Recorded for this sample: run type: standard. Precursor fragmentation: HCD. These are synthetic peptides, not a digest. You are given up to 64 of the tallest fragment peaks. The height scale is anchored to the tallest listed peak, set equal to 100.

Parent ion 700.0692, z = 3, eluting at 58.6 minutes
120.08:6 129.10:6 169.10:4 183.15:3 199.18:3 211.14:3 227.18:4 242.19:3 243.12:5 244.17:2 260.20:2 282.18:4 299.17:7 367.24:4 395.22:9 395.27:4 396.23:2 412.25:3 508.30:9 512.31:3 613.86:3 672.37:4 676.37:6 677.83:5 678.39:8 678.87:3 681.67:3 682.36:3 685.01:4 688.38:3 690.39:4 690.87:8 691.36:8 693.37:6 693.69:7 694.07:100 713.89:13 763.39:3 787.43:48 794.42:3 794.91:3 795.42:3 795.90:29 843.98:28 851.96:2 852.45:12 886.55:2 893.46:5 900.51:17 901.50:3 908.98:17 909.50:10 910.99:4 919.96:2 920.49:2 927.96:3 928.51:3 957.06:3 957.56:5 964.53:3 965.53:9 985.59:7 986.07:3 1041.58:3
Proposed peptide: QGLLLFAEILTRQPEEIK
Confidence: 0.90
Also possible: none found
Modifications: none
Chemical formula: C96H160N24O28
Theoretical neutral mass: 2097.1834 Da
Explained intensity: 54%
Backbone bonds with an ion: 8 of 17
Precursor neutral mass: 2097.186 Da
Stretches of unproven order: Q1-G2, I9-E16, I17-K18
Peak assignments:
120.08 6 imm. F
129.10 6 y1-H2O
169.10 4 ?
183.15 3 ?
199.18 3 internal LL-CO
211.14 3 ?
227.18 4 internal LL
242.19 3 y2-H2O
243.12 5 ?
244.17 2 ?
260.20 2 y2
282.18 4 ?
299.17 7 b3
367.24 4 ?
395.22 9 ?
395.27 4 ?
396.23 2 ?
412.25 3 b4
508.30 9 b5-NH3
512.31 3 ?
613.86 3 y10++
672.37 4 ?
676.37 6 ?
677.83 5 ?
678.39 8 y11++
678.87 3 ?
681.67 3 ?
682.36 3 ?
685.01 4 ?
688.38 3 ?
690.39 4 ?
690.87 8 ?
691.36 8 ?
693.37 6 ?
693.69 7 ?
694.07 100 prec-H2O+++
713.89 13 y12++
763.39 3 ?
787.43 48 y13++
794.42 3 ?
794.91 3 ?
795.42 3 ?
795.90 29 ?
843.98 28 y14++
851.96 2 ?
852.45 12 ?
886.55 2 ?
893.46 5 ?
900.51 17 y15++
901.50 3 ?
908.98 17 ?
909.50 10 ?
910.99 4 b16-H2O++
919.96 2 ?
920.49 2 ?
927.96 3 ?
928.51 3 ?
957.06 3 y16++
957.56 5 y16++ iso1
964.53 3 ?
965.53 9 ?
985.59 7 ?
986.07 3 ?
1041.58 3 ?